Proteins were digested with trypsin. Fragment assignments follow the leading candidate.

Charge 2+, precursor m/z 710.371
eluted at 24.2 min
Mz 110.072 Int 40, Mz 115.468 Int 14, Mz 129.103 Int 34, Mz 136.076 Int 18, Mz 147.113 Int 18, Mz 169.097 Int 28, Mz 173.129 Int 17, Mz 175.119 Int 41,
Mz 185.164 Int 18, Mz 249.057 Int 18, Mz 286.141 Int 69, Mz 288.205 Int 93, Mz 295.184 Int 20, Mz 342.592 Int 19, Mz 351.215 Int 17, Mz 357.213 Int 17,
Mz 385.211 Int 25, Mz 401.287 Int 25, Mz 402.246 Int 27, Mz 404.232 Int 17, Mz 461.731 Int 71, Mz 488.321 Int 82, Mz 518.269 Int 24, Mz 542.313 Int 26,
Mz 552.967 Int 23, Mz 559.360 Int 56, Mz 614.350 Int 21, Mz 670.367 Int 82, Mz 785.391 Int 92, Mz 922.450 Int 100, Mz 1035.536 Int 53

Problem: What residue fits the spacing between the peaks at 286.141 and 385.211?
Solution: The spacing of 99.070 matches valine (V), whose residue mass is 99.068.

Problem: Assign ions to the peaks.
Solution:
- 175.119: y1 +R
- 542.313: y5
- 670.367: y7 +GA
- 785.391: y8 +D
- 922.450: y9 +H
- 461.731: y9++
- 1035.536: y10 +L
- 518.269: y10++
- 286.141: b3 +ADV
- 385.211: b4 +V
- 357.213: a4
- 169.097: internal AP
- 110.072: H immonium

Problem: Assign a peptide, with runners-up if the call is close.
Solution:
* ADVVLHDGAPNVGR (prob. 0.99)

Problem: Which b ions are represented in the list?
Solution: b3 and b4.

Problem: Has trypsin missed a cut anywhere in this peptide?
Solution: Missed sites: 0.

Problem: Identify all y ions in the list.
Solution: y1, y5, y7, y8, y9 and y10.

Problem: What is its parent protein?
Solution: Putative rRNA methyltransferase (dSpb1, Q9VXK5), residues 111 to 124.